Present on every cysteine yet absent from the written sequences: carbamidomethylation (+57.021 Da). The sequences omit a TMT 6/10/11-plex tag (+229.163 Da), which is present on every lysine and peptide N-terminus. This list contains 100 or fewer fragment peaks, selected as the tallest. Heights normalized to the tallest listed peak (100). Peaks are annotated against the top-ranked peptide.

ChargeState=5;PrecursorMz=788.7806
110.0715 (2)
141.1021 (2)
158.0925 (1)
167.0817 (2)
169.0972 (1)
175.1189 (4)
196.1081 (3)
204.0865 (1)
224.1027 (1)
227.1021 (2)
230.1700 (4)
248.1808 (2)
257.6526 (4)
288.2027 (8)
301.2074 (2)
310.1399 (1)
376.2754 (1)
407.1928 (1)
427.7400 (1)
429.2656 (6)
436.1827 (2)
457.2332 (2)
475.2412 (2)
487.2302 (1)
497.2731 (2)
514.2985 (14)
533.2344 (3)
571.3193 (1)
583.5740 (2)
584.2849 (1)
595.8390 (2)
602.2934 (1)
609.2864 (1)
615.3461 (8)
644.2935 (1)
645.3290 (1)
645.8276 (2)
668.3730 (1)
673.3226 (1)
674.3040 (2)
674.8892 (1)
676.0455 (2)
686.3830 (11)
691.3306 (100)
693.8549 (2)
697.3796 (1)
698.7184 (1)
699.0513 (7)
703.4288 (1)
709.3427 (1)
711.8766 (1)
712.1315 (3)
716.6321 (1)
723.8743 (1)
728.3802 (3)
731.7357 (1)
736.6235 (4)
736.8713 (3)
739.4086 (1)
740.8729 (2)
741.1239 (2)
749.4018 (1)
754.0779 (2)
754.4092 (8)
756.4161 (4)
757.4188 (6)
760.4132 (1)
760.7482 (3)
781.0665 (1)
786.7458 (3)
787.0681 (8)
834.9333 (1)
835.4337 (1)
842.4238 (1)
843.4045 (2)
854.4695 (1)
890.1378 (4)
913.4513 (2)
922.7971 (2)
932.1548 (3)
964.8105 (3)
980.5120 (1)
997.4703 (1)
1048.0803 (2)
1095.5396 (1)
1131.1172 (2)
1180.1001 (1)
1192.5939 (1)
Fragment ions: 175.1189 is y1, 288.2027 is y2, 514.2985 is y4, 257.6526 is y4 2+, 615.3461 is y5, 686.3830 is y6, 757.4188 is y7, 854.4695 is y8, 427.7400 is y8 2+, 301.2074 is b1, 429.2656 is b2, 728.3802 is b5, 842.4238 is b6, 913.4513 is b7, 158.0925 is y1-NH3, 497.2731 is y4-NH3, 668.3730 is y6-H2O, 739.4086 is y7-H2O, 980.5120 is y10-H3PO4, 1095.5396 is y11-H3PO4, 1192.5939 is y12-H3PO4, 645.3290 is y13-H3PO4 2+, 693.8549 is y14-H3PO4 2+, 310.1399 is int. PPD, 407.1928 is int. PPPD, 230.1700 is cleaved tag
Candidates, best first:
1) AQPSDNAPEKGNKS[+79.9663]PS[+79.9663]PPPDGS[+79.9663]PAATPEIR (confidence 85%)
Modifications: phosphorylation on S14, phosphorylation on S16 and phosphorylation on S22 | Molecular formula: C151[13C]12H265N41[15N]3O62P3 | Theoretical neutral mass: 3938.8462 Da | Bond coverage: 12 of 29 | Taxon: Mus musculus

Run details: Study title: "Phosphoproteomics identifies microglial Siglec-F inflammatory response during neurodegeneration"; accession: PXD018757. The specimen is from Mus musculus. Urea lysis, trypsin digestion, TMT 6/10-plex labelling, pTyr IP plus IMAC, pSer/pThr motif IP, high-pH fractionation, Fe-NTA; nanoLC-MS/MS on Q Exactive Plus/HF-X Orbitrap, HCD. Recorded for this sample: method: TMT labelled, phosphopeptide enrichment, LC-MS/MS. The digestion used trypsin. Frag. method: HCD.